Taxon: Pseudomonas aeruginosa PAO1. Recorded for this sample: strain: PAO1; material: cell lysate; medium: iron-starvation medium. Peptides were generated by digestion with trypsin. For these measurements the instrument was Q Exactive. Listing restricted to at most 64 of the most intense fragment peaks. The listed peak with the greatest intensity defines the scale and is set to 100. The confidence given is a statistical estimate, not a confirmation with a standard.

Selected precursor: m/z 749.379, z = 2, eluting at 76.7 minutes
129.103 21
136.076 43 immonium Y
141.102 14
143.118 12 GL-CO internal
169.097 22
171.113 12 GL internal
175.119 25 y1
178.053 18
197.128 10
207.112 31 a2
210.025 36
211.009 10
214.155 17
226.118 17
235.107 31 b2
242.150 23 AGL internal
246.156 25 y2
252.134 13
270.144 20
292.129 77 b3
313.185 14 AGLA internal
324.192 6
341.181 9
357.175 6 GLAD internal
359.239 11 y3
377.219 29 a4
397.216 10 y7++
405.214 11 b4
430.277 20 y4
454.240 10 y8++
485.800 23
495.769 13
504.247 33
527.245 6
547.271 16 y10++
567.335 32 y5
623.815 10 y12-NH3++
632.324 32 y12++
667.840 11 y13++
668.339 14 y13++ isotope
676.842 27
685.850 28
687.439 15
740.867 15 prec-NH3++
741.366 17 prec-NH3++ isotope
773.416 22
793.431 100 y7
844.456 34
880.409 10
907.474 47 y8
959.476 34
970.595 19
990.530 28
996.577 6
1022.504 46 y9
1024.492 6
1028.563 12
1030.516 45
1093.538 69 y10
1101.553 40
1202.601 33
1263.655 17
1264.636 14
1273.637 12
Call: YAGLADNPEHALAR
Confidence: 99%
PTMs: none
Formula: C65H100N20O21
Backbone bonds with an ion: 12 of 13
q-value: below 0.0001
From protein: Homocysteine synthase (metY, Q9HUE4)
Species: Pseudomonas aeruginosa
Precursor neutral mass: 1496.743 Da